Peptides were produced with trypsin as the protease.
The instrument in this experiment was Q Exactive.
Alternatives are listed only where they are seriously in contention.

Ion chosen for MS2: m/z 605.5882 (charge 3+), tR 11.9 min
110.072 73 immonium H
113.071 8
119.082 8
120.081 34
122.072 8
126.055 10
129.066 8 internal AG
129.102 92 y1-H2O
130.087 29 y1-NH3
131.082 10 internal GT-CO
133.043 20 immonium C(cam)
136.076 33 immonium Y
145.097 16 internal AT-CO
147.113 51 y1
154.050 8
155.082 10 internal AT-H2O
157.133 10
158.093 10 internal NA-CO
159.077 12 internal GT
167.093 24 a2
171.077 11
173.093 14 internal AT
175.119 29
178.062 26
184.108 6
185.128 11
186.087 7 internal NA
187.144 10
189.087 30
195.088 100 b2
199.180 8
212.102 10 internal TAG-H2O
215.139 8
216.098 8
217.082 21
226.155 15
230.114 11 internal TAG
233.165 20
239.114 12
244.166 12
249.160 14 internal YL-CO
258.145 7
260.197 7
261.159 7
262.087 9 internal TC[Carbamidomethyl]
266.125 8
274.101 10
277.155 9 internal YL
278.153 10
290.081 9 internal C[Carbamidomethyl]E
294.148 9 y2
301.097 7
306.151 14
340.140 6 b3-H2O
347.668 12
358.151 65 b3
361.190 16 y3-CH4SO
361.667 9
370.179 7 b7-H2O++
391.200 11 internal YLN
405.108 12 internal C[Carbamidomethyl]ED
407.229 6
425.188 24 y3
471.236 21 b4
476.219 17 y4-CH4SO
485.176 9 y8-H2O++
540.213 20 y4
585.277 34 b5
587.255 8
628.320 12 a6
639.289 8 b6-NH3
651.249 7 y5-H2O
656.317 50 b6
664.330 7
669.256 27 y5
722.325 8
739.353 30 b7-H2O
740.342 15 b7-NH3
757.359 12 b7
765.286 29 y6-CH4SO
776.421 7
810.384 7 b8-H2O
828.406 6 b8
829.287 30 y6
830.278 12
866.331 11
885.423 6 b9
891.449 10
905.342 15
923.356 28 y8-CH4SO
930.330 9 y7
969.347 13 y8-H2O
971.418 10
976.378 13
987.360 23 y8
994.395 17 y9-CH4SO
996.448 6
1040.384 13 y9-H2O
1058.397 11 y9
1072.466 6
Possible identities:
  GHYLNATAGTC[Carbamidomethyl]EDMM[Oxidation]K - 0.55
  GHYLNATAGTC[Carbamidomethyl]EDM[Oxidation]MK - 0.45
Measured neutral mass: 1813.743 Da